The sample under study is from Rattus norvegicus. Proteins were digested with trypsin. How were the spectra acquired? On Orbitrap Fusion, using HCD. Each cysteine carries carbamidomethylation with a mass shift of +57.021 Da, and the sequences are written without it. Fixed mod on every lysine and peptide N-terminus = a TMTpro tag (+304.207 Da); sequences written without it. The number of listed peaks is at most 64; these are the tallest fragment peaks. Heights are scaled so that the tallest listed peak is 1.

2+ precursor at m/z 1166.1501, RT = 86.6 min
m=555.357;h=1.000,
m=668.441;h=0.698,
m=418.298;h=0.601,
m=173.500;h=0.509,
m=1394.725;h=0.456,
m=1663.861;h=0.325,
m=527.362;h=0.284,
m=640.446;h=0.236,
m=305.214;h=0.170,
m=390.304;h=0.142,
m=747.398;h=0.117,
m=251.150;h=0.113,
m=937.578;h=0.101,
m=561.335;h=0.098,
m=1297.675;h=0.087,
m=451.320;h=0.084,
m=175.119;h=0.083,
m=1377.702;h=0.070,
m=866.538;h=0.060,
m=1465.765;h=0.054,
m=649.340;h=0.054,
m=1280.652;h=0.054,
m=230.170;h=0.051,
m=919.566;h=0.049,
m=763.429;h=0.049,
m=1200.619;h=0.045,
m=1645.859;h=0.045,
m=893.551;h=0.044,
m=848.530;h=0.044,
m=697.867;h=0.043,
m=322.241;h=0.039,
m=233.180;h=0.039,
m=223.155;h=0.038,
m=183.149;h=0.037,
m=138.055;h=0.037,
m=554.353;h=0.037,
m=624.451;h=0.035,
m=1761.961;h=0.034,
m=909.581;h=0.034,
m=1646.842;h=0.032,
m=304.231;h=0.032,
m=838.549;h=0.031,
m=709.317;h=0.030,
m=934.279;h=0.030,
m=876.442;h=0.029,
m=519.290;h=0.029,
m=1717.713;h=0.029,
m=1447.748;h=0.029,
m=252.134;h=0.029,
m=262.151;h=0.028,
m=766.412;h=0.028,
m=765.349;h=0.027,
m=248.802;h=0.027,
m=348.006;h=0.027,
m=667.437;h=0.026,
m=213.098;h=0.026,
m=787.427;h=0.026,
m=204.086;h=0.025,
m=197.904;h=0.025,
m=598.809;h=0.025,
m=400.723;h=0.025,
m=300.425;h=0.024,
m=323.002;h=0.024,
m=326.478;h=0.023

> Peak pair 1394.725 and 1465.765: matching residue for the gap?
gap=71.040; residue=alanine (A); residue mass=71.037

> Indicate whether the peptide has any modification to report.
No, none to report.

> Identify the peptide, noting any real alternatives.
LHLPTAPPPLNEGESLVSR, 99%

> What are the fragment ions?
| m/z | ion |
|---|---|
| 175.119 | y1 |
| 223.155 | internal-HL-CO |
| 251.150 | internal-HL |
| 262.151 | y2 |
| 305.214 | intact tag |
| 390.304 | a1 |
| 418.298 | b1 |
| 519.290 | internal-PPPLN |
| 527.362 | a2 |
| 555.357 | b2 |
| 561.335 | y5 |
| 640.446 | a3 |
| 649.340 | y12^2 |
| 668.441 | b3 |
| 697.867 | y13^2 |
| 747.398 | y7 |
| 838.549 | a5 |
| 848.530 | b5-H2O |
| 866.538 | b5 |
| 876.442 | y8 |
| 909.581 | a6 |
| 919.566 | b6-H2O |
| 937.578 | b6 |
| 1200.619 | y11 |
| 1280.652 | y12-NH3 |
| 1297.675 | y12 |
| 1377.702 | y13-NH3 |
| 1394.725 | y13 |
| 1447.748 | y14-H2O |
| 1465.765 | y14 |
| 1645.859 | y16-H2O |
| 1646.842 | y16-NH3 |
| 1663.861 | y16 |

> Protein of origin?
RCG28869 (rCG_28869, A6HVL1), residues 124 to 142 (other genes whose proteins hold it: 1).

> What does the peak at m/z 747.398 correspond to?
m/z 747.398 corresponds to y7, i.e. the last 7 residues (GESLVSR), charge 1+.